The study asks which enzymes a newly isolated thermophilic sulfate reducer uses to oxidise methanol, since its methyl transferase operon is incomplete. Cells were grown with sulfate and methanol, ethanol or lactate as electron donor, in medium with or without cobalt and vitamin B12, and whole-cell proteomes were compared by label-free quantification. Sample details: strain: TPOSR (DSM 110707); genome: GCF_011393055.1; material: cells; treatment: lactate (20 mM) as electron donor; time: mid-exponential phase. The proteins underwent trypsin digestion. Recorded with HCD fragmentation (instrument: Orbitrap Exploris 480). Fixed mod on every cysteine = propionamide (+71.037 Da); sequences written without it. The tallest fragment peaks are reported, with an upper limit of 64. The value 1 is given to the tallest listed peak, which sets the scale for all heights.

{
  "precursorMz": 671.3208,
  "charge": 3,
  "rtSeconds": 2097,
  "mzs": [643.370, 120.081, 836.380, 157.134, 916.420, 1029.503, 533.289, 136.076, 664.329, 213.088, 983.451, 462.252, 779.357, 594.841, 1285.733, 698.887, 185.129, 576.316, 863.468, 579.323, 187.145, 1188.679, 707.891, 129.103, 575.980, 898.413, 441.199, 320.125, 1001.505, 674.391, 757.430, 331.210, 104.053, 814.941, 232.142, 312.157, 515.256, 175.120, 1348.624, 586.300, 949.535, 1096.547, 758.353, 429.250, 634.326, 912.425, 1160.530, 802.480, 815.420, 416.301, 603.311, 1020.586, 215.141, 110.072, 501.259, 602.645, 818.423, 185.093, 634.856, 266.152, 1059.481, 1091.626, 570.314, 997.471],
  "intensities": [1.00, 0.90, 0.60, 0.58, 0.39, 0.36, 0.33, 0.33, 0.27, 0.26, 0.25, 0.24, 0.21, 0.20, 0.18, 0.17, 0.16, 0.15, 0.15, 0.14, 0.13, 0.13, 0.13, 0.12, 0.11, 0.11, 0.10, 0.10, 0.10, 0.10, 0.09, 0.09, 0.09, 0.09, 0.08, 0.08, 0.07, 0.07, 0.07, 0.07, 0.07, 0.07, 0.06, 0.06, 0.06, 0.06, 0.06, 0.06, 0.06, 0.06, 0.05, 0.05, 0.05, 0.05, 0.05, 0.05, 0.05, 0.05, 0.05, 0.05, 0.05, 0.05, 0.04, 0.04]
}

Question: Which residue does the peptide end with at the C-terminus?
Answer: Arginine, R.

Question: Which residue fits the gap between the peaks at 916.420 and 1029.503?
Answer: Gap: 113.083 | Match: leucine or isoleucine (L/I) | Residue mass: 113.084

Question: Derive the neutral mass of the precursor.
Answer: That works out to 2010.941 Da: (m/z − 1.00728) × 3.

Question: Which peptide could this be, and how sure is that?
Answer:
#1 TIYHAGDTGLFGDMAMVGR (prob. 0.99)

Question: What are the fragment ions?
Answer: 175.120 -> y1; 232.142 -> y2; 331.210 -> y3; 462.252 -> y4; 533.289 -> y5; 664.329 -> y6; 779.357 -> y7; 836.380 -> y8; 983.451 -> y9; 1096.547 -> y10; 215.141 -> b2; 586.300 -> b5; 758.353 -> b7; 916.420 -> b9; 1029.503 -> b10; 1348.624 -> b13; 898.413 -> b9-H2O; 187.145 -> a2; 1001.505 -> a10; 320.125 -> FGD internal; 104.053 -> immonium M; 110.072 -> immonium H; 120.081 -> immonium F; 136.076 -> immonium Y
Looks chimeric with: ALYGADKVYDFTLGNPDVEPPAAFKEELRK, charge 5, m/z 671.55; its peaks: 185.129 -> b2; 416.301 -> y3; 674.391 -> y5; 802.480 -> y6; 1020.586 -> y8; 1091.626 -> y9; 1188.679 -> y10; 1285.733 -> y11